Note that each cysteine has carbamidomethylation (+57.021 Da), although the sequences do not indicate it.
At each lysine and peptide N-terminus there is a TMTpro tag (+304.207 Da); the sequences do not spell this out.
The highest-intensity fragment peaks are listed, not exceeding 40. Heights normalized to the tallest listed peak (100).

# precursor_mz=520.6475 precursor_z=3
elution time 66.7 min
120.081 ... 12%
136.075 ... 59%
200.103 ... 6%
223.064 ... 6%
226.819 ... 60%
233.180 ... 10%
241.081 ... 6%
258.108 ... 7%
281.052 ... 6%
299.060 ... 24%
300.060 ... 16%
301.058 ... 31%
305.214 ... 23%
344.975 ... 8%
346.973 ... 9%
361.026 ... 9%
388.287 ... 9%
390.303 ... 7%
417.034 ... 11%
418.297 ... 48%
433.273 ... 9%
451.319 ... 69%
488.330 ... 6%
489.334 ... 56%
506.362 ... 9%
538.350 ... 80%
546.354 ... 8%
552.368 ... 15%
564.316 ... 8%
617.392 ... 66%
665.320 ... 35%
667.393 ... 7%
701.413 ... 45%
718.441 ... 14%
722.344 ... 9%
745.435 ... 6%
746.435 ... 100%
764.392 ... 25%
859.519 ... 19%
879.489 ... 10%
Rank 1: LAQELYSK - 0.99
Mods: only the fixed ones | Error: -0.6 ppm | Intensity explained: 62% | Bond coverage: 7 of 7 | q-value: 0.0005 | Protein: Uncharacterized protein (Bd0413, Q6MQP7) | Order not fixed by the main ion series: none
Peaks accounted for: immonium Y at 136.08, internal-AQ at 200.10, internal-QE at 258.11, cleaved tag at 305.21, a1 at 390.30, b1 at 418.30, y1 at 451.32, b2 at 489.33, y2 at 538.35, b3 at 617.39, y3 at 701.41, a4 at 718.44, b4 at 746.44, b5 at 859.52

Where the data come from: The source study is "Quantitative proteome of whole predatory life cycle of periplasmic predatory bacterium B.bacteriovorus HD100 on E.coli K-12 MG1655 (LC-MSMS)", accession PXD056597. Sampled organism(s): Bdellovibrio bacteriovorus HD100. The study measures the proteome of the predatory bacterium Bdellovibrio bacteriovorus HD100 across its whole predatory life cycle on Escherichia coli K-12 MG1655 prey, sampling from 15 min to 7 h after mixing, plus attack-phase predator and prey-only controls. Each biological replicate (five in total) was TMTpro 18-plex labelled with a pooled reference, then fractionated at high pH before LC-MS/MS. Recorded for this sample: strain: HD100 and K-12 MG1655; material: cell pellet; genotype: wild type; medium: Ca/HEPES buffer. The digesting enzyme was trypsin. MS used: Orbitrap Fusion Lumos.